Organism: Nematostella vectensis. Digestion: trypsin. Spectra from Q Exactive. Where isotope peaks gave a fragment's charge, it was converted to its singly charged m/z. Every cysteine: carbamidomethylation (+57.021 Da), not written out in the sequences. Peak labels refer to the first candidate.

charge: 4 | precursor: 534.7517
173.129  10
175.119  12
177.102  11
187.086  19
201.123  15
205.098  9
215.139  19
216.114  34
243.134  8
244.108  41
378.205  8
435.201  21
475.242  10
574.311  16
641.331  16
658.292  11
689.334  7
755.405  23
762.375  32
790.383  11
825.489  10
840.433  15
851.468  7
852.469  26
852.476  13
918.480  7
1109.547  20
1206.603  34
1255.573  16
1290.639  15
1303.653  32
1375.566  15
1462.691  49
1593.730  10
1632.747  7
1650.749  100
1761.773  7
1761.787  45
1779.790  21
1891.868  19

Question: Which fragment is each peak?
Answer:
mz,ion
175.119,y1 +R
475.242,y3 +HY
574.311,y4 +V
689.334,y5 +D
790.383,y6 +T
918.480,y7 +K
1290.639,y10 +DKE
1462.691,y12 +GD
1593.730,y13 +M
1650.749,y14 +G
1779.790,y15 +E
244.108,b2 +GW
1632.747,y14-H2O
1761.787,y15-H2O
216.114,a2
215.139,internal-LE-CO
243.134,internal-LE

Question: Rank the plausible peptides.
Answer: GWLEGMGDDKEKTDVHYR
Confidence: confident
Also possible: none

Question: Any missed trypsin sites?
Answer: 2, C-terminal to K10 and K12.